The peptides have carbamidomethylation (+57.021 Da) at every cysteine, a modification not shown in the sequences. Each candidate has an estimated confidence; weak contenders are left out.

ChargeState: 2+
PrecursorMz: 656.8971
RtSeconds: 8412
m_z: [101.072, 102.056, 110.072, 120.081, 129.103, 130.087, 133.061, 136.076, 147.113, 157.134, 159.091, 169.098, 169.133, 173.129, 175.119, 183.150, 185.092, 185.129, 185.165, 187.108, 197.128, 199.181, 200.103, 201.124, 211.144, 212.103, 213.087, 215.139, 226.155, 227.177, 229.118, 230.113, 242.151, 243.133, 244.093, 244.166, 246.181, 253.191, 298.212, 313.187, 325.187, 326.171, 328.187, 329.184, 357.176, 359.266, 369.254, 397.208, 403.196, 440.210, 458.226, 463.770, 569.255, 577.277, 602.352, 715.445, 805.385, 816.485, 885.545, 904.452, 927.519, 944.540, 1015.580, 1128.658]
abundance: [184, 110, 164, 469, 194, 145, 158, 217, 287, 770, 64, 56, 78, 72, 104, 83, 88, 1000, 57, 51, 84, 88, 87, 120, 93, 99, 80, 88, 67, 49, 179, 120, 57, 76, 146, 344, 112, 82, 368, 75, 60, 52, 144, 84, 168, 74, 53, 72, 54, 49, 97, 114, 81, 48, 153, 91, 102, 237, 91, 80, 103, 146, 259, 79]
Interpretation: ALLAQTINEIVK
Conf.: 0.99
Formula: C59H105N15O18 | Taxon: Caenorhabditis elegans | Precursor neutral mass: 1311.780 Da | Order not fixed by the main ion series: A1-L2, T6-I7, N8-E9
Peak assignments:
ion	m/z
b2	185.129
a2	157.134
b3	298.212
y1	147.113
y9	1015.580
y7	816.485
y1-H2O	129.103
imm(Q)	101.072
internal INE	357.176
y5	602.352
y8	944.540
internal NE	244.093
y1-NH3	130.087
internal QT	230.113
y8-H2O 2+	463.770
y2	246.181
imm(E)	102.056
y8-NH3	927.519
internal QT-H2O	212.103
internal TINE	458.226
internal LL-CO	199.181
internal TI	215.139
internal AQ	200.103
internal TI-H2O	197.128
internal TIN	329.184
y10	1128.658
internal EI	243.133
internal LAQ	313.187
y3	359.266
b4	369.254
internal LL	227.177

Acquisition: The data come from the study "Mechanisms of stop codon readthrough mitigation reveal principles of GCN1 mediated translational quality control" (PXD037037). Organisms in this study: Caenorhabditis elegans and Homo sapiens. Digest: trypsin. Setup: Q Exactive HF, HCD.